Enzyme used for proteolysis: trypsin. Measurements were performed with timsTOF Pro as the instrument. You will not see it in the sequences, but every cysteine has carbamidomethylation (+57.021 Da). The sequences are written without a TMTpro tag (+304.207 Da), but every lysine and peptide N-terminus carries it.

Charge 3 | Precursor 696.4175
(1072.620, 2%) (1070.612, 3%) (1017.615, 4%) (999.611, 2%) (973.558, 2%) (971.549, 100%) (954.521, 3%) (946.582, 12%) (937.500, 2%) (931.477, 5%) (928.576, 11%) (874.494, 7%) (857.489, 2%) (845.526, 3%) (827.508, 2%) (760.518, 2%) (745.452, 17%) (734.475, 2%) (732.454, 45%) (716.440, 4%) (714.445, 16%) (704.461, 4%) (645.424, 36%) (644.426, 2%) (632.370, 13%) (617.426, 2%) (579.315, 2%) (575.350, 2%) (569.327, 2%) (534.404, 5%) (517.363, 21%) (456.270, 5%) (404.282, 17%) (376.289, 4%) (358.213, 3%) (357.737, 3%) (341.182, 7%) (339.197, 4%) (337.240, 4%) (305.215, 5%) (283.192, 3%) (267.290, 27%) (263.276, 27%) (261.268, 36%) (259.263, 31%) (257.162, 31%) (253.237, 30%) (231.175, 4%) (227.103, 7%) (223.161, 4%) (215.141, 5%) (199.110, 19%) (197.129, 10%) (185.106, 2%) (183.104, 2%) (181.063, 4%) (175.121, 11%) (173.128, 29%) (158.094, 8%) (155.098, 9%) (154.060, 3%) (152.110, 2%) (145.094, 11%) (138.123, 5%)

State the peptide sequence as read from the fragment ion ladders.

Precursor m/z = 696.4175, charge = 3+, neutral mass = 2086.231 Da.

Reading from the C-terminal end, the y series starts at water plus a proton (19.018):
y1 175.121: +156.103 = R
y 575.350: +400.229 = a gap, not read here
y 632.370: +57.020 = G
y 745.452: +113.082 = L/I
y 874.494: +129.042 = E
y 971.549: +97.055 = P
y 1070.612: +99.063 = V
Delta mass, final y ion to intact peptide (MH+): 1016.63 = a gap, not read here

b ions, from the N-terminus, starting at a proton (1.007):
b1 404.282: +403.275 = V with the terminal +304.21
b2 517.363: +113.081 = L/I
b3 645.424: +128.061 = Q
b4 732.454: +87.030 = S
b5 845.526: +113.072 = L/I
b6 946.582: +101.056 = T
b7 1017.615: +71.033 = A

Combined: VLQSLTAVPELG[400.229 Da]R. These steps give only the mass of each gap. Mass does not tell L from I, so L stands for either.

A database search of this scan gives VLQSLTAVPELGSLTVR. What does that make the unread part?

The gap of 400.229 is SLTV, calculated 400.232.
Total: 2086.232 Da calculated, 2086.231 Da from the precursor.

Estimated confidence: 0.99
Ions assigned: 175.121 [y1+], 575.350 [y5+], 632.370 [y6+], 745.452 [y7+], 874.494 [y8+], 971.549 [y9+], 1070.612 [y10+], 404.282 [b1+], 517.363 [b2+], 645.424 [b3+], 732.454 [b4+], 845.526 [b5+], 946.582 [b6+], 1017.615 [b7+], 158.094 [y1-NH3+], 257.162 [y2-NH3+], 358.213 [y3-NH3+], 954.521 [y9-NH3+], 714.445 [b4-H2O+], 928.576 [b6-H2O+], 999.611 [b7-H2O+], 376.289 [a1+], 617.426 [a3+], 704.461 [a4+], 197.129 [int(VP)], 227.103 [int(PE)], 305.215 [whole tag]